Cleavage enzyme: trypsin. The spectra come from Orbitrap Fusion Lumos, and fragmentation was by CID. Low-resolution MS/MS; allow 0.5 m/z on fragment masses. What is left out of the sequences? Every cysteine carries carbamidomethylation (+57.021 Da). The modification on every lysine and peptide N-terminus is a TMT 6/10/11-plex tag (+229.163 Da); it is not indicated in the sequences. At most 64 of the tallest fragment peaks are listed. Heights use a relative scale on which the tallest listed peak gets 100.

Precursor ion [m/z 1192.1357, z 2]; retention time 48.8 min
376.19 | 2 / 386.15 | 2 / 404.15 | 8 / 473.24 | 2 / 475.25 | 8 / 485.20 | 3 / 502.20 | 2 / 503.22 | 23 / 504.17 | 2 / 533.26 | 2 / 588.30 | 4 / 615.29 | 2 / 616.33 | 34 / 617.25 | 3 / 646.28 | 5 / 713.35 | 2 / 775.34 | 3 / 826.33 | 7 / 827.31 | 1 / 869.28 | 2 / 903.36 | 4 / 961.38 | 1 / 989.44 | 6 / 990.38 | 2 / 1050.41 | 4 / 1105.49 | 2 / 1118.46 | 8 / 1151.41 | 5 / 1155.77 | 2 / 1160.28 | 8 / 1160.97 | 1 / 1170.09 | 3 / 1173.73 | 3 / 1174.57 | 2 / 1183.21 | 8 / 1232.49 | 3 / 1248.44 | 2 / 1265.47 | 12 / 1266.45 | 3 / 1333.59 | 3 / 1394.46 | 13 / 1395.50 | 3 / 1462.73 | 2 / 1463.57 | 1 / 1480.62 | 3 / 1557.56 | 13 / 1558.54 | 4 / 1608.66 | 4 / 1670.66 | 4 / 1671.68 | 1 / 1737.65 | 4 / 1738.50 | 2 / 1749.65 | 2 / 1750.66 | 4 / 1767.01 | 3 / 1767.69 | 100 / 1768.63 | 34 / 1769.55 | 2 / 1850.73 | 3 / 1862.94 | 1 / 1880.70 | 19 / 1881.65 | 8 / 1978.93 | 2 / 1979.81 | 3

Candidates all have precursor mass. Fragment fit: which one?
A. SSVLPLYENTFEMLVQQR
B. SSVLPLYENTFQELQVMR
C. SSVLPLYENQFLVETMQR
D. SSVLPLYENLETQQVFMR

Select B (SSVLPLYENTFQELQVMR).

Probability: 0.99
Fragment matches: a_2 (376.19), b_2-H2O (386.15), b_2 (404.15), a_3 (475.25), b_3-H2O (485.20), b_3 (503.22), b_3 isotope (504.17), a_4 (588.30), b_4 (616.33), b_4 isotope (617.25), y_5 (646.28), b_5 (713.35), y_6 (775.34), b_6 (826.33), b_6 isotope (827.31), y_7 (903.36), b_7 (989.44), b_7 isotope (990.38), y_8 (1050.41), b_8 (1118.46), y_9 (1151.41), precursor-H2O++ (1183.21), b_9 (1232.49), y_10-NH3 (1248.44), y_10 (1265.47), y_10 isotope (1266.45), b_10 (1333.59), y_11 (1394.46), y_11 isotope (1395.50), b_11 (1480.62), y_12 (1557.56), y_12 isotope (1558.54), b_12 (1608.66), y_13 (1670.66), y_13 isotope (1671.68), b_13 (1737.65), b_13 isotope (1738.50), y_14-H2O (1749.65), y_14-NH3 (1750.66), y_14 (1767.69), y_14 isotope (1768.63), b_14 (1850.73), y_15 (1880.70), y_15 isotope (1881.65), b_15 (1978.93)